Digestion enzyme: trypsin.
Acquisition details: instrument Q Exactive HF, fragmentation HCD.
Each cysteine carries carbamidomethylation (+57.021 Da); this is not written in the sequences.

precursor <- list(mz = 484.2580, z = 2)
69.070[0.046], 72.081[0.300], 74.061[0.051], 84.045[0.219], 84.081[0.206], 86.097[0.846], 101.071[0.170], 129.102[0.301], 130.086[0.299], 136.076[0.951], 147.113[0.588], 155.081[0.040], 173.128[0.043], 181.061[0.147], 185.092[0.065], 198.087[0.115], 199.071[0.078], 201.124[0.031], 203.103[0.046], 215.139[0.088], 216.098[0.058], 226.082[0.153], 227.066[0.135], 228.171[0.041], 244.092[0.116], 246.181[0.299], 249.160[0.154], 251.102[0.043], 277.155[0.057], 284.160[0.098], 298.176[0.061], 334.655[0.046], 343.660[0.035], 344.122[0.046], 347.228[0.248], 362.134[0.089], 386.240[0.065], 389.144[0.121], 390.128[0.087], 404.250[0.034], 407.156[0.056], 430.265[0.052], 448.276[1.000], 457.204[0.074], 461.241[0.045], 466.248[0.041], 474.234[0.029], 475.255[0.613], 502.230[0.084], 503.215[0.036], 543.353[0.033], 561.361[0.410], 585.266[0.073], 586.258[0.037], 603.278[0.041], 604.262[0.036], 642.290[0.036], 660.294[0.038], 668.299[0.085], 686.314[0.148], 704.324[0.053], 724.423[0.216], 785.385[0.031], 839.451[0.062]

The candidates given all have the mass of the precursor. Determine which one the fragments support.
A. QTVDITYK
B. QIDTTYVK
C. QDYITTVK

C

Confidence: 0.99
Explained peaks:
immonium V 72.081
immonium T 74.061
immonium Q-NH3 84.045
immonium K-NH3 84.081
immonium L/I 86.097
a1 101.071
y1-H2O 129.102
y1-NH3 130.086
immonium Y 136.076
y1 147.113
internal TV-CO 173.128
internal TT-H2O 185.092
internal TV 201.124
internal TT 203.103
internal IT 215.139
a2 216.098
b2-H2O 226.082
b2-NH3 227.066
y2-H2O 228.171
b2 244.092
y2 246.181
internal YI-CO 249.160
internal YI 277.155
y3 347.228
b3-H2O 389.144
b3-NH3 390.128
b3 407.156
y4-H2O 430.265
y4 448.276
p-H2O++ 475.255
b4-H2O 502.230
b4-NH3 503.215
y5-H2O 543.353
y5 561.361
b5-H2O 603.278
b5-NH3 604.262
b6-H2O 704.324
y6 724.423
y7 839.451